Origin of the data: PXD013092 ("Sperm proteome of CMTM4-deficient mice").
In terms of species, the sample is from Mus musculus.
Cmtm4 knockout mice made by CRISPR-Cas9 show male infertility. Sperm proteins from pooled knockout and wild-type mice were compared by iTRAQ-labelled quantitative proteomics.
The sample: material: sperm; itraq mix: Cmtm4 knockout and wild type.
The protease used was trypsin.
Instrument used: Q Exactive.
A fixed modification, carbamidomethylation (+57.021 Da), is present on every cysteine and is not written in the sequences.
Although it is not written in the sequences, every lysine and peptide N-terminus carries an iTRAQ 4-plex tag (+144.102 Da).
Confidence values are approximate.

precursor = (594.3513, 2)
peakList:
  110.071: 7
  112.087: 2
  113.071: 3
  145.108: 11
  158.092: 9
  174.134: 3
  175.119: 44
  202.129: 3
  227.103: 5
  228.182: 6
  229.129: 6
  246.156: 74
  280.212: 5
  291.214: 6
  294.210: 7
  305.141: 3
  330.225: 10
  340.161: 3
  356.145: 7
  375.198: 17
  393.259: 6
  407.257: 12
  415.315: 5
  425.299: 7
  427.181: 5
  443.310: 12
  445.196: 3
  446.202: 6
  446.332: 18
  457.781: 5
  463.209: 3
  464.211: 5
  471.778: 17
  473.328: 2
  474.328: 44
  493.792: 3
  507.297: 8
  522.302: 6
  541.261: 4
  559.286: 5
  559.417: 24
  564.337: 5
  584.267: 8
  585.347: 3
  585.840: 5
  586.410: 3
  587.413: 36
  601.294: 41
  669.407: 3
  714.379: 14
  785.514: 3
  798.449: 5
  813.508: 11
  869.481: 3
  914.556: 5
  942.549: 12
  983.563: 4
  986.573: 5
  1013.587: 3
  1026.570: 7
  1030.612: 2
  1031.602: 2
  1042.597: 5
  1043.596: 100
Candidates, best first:
#1 GKLPEEAR, probability 0.99
PTMs: only the fixed ones; Elemental formula: C46[13C]6H90N14[15N]2O15; Precursor mass error: -2.8 ppm; Bond coverage: 6 of 7; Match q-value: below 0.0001; Observed mass: 1186.688 Da; Stretches of unproven order: P4-E5
Annotated peaks:
112.087: immonium R-NH3
145.108: tag ion
158.092: y1-NH3
174.134: a1
175.119: y1
202.129: b1
227.103: int PE
229.129: y2-NH3
246.156: y2
356.145: int PEE
375.198: y3
407.257: b5^2
427.181: int PEEA
446.332: a2
471.778: b6^2
474.328: b2
493.792: y7^2
507.297: b7^2
559.417: a3
584.267: y5-NH3
585.347: prec-H2O^2
585.840: prec-NH3^2
587.413: b3
601.294: y5
714.379: y6
785.514: a5
813.508: b5
914.556: a6
942.549: b6
986.573: y7
1013.587: b7